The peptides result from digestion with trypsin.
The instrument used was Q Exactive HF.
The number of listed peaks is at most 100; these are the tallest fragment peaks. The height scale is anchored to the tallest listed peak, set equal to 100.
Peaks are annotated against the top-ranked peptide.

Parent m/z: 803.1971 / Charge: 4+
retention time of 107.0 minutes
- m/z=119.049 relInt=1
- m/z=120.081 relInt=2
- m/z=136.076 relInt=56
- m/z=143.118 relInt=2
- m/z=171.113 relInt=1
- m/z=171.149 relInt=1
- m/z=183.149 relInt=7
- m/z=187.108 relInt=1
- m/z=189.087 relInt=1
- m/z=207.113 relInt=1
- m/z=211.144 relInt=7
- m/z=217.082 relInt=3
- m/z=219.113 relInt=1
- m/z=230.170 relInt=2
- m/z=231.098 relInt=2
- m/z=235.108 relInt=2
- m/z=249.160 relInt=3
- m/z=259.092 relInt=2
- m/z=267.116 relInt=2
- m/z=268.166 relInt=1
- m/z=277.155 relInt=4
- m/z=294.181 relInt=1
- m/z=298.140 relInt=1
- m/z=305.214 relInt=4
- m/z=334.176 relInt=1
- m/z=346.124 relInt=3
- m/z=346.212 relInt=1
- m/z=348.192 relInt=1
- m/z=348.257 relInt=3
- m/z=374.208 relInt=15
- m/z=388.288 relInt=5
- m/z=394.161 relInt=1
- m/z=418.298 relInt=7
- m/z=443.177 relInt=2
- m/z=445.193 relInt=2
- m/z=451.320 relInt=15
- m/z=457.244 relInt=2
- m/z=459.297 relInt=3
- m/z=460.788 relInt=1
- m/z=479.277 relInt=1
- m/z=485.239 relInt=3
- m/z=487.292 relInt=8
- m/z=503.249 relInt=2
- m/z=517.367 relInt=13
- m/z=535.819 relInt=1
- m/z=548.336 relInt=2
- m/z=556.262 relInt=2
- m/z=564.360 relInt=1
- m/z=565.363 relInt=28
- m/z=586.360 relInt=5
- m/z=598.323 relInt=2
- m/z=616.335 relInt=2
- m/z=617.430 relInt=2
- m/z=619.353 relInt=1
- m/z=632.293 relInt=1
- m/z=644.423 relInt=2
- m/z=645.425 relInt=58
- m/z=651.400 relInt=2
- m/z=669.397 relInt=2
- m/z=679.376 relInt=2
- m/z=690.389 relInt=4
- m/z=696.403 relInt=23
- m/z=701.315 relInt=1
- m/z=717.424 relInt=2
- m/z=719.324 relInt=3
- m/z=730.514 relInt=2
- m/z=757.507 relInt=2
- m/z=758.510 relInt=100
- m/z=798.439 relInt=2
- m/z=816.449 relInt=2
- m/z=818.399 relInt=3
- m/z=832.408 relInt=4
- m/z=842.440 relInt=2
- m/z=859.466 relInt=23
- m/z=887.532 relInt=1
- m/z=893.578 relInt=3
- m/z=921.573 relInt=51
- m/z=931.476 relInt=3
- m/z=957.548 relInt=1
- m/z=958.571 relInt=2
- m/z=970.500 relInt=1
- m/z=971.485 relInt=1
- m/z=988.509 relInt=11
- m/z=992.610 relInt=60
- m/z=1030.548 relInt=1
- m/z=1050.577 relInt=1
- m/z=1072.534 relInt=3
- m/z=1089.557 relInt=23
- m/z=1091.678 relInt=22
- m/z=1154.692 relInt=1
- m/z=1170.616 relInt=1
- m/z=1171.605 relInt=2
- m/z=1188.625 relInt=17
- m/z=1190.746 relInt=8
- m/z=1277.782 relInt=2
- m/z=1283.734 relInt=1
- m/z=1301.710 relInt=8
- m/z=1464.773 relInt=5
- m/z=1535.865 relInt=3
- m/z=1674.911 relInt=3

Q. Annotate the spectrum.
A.
136.076 → Y immonium
143.118 → internal-AV-CO
171.113 → internal-AV
183.149 → internal-PI-CO
187.108 → internal-VS
189.087 → internal-SE-CO
207.113 → internal-YA-CO
211.144 → internal-PI
217.082 → internal-SE
231.098 → internal-TE
235.108 → internal-YA
249.160 → internal-LY-CO
259.092 → internal-EE
277.155 → internal-LY
305.214 → whole tag
334.176 → internal-YAV
346.124 → internal-SEE
348.192 → internal-LYA
374.208 → internal-PIY
394.161 → internal-TEY
418.298 → b1
443.177 → internal-SEEP
445.193 → internal-VSEE
451.320 → y1
487.292 → internal-PIYI
503.249 → internal-EPIY
517.367 → b2
548.336 → y2-NH3
565.363 → y2
586.360 → internal-PIYIV
617.430 → a3
645.425 → b3
679.376 → y3-NH3
696.403 → y3
730.514 → a4
758.510 → b4
842.440 → y4-NH3
859.466 → y4
893.578 → a5
921.573 → b5
970.500 → y5-H2O
971.485 → y5-NH3
988.509 → y5
992.610 → b6
1072.534 → y6-NH3
1089.557 → y6
1091.678 → b7
1170.616 → y7-H2O
1171.605 → y7-NH3
1188.625 → y7
1190.746 → b8
1277.782 → b9
1301.710 → y8
1464.773 → y9
1535.865 → b11
1674.911 → y11

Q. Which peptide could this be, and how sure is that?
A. (+304.21)-LVQLYAVVSEEPIYIVTEYMNK(+304.21)
Estimated confidence: high, 99%
Runners-up: none found